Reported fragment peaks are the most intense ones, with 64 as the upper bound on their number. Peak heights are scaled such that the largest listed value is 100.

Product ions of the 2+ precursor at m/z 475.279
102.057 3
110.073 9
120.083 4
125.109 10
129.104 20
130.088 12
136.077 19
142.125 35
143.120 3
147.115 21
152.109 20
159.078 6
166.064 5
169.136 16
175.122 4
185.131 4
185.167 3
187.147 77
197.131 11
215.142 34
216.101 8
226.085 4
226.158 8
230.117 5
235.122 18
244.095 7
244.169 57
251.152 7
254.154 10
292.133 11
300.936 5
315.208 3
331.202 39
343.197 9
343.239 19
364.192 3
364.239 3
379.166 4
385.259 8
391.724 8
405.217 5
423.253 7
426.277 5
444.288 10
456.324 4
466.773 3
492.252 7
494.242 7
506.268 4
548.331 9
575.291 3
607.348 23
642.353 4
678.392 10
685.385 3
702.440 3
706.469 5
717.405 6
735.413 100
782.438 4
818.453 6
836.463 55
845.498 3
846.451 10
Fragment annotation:
y1-H2O	129.104
y1-NH3	130.088
Y immonium	136.077
y1	147.115
internal TG	159.078
a2	187.147
b2-H2O	197.131
b2	215.142
y2-H2O	226.158
internal TGA	230.117
y2	244.169
b3-H2O	254.154
internal GAY	292.133
y3	331.202
internal YLS	364.192
internal GAYL	405.217
y4-H2O	426.277
y4	444.288
b5	506.268
y5	607.348
y6	678.392
y7-H2O	717.405
y7	735.413
y8-H2O	818.453
y8	836.463
Candidate peptides:
- LTGAYLSPK, probability 99%
Mods: none
Molecular formula: C44H72N10O13
Calculated monoisotopic mass: 948.5280 Da
Bonds covered: 8 of 8
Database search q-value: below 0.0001
Observed mass: 948.543 Da
Stretches of unproven order: none

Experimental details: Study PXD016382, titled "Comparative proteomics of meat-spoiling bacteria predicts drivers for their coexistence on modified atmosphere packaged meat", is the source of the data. Protease: trypsin. MS instrument: Q Exactive HF-X | fragmentation: HCD.